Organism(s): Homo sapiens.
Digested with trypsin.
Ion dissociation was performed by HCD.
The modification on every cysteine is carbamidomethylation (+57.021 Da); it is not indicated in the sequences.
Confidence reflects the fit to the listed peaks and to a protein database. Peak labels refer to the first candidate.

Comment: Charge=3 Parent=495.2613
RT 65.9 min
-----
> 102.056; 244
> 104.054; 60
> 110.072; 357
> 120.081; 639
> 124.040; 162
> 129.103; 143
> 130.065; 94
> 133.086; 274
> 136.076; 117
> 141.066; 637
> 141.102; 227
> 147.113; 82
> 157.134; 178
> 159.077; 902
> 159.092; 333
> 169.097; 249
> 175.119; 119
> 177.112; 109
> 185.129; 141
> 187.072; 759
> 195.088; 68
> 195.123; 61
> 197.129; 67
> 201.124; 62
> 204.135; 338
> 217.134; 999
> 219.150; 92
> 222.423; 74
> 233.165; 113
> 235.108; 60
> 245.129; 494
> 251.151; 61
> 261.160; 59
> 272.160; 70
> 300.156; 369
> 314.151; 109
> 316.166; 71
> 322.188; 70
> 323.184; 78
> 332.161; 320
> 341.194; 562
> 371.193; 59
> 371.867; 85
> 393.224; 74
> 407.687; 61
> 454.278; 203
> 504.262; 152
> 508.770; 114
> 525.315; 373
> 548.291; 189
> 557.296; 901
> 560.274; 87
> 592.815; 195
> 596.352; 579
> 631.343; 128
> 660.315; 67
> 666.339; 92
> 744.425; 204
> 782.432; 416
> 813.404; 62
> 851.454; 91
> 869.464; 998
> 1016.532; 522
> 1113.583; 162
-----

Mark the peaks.
  217.13 PF-CO internal
  869.46 y8
  159.08 a2
  557.30 y10++
  187.07 b2
  120.08 Imm-F
  596.35 y6
  341.19 y3
  1016.53 y9
  245.13 PF internal
  782.43 y7
  525.32 y5
  300.16 b3
  110.07 Imm-H
  204.14 y2
  159.09 Imm-W
  332.16 PFS internal
  169.10 AP internal
  102.06 Imm-E
  141.10 AP-CO internal
  454.28 y4
  592.82 y11++
  548.29 y10-H2O++
  157.13 IA-CO internal
  1113.58 y10
  129.10 y1-H2O
  185.13 IA internal
  508.77 y9++
  314.15 PFS-H2O internal
  851.45 y8-H2O
  147.11 y1
  323.18 y3-H2O
  393.22 AALH internal
  316.17 APF internal
  272.16 a3
  322.19 ALH internal
  195.09 HG internal
  660.32 PFSWAA internal
  251.15 LH internal
  235.11 FS internal
  371.19 b4

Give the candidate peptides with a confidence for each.
GEIAPFSWAALHGK (0.99)